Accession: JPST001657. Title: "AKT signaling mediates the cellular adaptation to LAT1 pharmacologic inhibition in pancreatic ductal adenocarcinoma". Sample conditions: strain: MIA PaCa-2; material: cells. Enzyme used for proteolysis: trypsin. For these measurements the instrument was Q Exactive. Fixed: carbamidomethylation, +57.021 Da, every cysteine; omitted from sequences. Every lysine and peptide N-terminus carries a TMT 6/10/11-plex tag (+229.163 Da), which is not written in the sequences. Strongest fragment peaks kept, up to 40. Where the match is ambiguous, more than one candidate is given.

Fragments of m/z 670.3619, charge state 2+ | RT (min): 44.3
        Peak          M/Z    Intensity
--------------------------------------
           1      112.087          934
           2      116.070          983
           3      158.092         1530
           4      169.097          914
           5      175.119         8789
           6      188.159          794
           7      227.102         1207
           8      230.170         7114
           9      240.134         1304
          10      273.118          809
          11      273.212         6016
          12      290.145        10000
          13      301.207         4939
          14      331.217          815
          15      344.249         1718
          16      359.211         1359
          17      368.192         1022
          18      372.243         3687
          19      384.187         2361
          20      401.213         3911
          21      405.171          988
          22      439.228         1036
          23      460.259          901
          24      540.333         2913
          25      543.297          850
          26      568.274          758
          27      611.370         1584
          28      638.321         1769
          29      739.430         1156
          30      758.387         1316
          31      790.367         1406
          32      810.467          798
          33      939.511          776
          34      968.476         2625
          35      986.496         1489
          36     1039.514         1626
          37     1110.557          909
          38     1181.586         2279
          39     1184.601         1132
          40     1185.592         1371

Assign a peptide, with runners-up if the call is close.
AAPAAQAEPER 0.99

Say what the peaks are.
175.119 = y1+ +R, 401.213 = y3+ +PE, 968.476 = y9+, 1039.514 = y10+ +A, 301.207 = b1+ +A, 372.243 = b2+ +A, 540.333 = b4+ +PA, 611.370 = b5+ +A, 739.430 = b6+ +Q, 810.467 = b7+ +A, 939.511 = b8+ +E, 158.092 = y1-NH3+, 384.187 = y3-NH3+, 273.212 = a1+, 344.249 = a2+, 169.097 = int. AP, 227.102 = int. EP, 240.134 = int. APA, 368.192 = int. PAAQ, 439.228 = int. PAAQA, 568.274 = int. PAAQAE, 112.087 = immonium R-NH3, 230.170 = cleaved tag

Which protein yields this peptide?
Neuralized-like protein 4 (NEURL4, Q96JN8), residues 510 to 520.

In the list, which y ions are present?
y1, y3, y9 and y10.

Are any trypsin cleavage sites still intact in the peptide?
Missed cleavages: none.

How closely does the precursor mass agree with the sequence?
From the calculated m/z, 670.3620, an error of -0.2 ppm follows.